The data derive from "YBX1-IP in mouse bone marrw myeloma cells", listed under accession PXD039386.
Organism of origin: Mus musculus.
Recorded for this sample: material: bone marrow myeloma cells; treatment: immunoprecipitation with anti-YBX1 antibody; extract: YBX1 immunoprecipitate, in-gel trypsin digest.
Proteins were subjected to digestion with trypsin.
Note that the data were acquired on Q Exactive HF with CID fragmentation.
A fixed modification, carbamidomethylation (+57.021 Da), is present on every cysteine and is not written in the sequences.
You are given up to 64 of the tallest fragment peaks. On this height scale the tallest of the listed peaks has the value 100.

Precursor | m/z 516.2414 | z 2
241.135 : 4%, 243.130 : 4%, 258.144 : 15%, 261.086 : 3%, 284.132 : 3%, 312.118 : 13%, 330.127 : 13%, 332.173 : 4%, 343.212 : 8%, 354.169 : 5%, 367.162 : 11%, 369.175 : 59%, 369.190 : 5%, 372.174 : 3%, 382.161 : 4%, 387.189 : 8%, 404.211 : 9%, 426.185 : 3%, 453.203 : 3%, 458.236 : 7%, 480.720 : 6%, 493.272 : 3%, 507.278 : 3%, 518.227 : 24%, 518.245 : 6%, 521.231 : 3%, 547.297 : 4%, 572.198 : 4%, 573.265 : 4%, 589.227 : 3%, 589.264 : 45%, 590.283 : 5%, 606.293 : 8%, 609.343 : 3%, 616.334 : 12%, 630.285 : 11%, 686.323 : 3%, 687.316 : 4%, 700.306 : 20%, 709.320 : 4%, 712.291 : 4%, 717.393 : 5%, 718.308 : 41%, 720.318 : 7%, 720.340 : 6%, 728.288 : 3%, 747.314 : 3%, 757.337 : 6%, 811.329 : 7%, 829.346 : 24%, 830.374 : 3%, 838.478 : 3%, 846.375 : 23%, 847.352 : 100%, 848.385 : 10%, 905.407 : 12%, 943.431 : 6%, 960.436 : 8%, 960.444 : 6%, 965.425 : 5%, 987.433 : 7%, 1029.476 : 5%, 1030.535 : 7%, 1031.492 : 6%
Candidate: no reliable match